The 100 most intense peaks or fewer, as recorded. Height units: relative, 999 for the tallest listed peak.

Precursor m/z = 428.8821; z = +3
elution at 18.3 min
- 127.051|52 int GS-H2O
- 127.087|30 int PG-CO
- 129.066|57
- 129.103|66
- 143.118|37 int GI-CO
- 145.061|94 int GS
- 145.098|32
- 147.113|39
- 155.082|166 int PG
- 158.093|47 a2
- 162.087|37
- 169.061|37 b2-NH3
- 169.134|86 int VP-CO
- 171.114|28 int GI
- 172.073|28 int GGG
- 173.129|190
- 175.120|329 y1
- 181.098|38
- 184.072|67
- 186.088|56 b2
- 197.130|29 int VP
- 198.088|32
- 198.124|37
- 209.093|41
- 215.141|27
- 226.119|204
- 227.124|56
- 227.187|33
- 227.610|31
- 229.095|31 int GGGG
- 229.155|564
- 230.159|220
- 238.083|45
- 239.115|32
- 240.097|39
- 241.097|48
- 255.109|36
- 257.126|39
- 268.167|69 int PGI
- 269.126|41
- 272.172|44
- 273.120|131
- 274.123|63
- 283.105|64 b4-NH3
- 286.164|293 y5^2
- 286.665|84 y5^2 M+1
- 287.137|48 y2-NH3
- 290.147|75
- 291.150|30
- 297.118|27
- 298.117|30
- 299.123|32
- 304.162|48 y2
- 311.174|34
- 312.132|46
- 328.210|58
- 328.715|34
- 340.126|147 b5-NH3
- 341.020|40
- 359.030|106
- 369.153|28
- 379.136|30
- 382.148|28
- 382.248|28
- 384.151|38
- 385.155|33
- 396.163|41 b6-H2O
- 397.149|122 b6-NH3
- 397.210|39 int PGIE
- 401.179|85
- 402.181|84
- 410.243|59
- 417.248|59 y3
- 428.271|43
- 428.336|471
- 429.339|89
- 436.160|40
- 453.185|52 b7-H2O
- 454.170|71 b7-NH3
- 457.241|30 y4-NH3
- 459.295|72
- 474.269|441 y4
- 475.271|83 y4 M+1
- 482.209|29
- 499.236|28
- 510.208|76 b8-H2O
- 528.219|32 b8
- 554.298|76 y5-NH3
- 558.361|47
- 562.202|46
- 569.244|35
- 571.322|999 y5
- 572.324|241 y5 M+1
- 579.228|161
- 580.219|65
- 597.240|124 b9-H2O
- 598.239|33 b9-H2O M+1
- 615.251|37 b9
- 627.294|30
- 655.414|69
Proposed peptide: QGGGGGGGSVPGIER
Confidence in the match: confident
Modified residues: none; Calculated monoisotopic mass: 1283.6218 Da; Precursor mass error: +2.1 ppm; Share of listed intensity explained: 50%; Cleavages seen: 8 of 14; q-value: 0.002; Source protein: Heterogeneous nuclear ribonucleoprotein M (HNRNPM, P52272); Protein positions: 389-403; Taxon: Homo sapiens; Residues the ladder does not order: Q1-G2

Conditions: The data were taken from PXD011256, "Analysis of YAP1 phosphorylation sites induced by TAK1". Material from Homo sapiens was analysed. Sample details: strain: HEK293T; material: cells; genotype: Flag-YAP with HA-TAK1 overexpression; extract: anti-Flag immunoprecipitate (YAP). Digest: trypsin. MS2 spectra: HCD, acquired on LTQ Orbitrap Elite.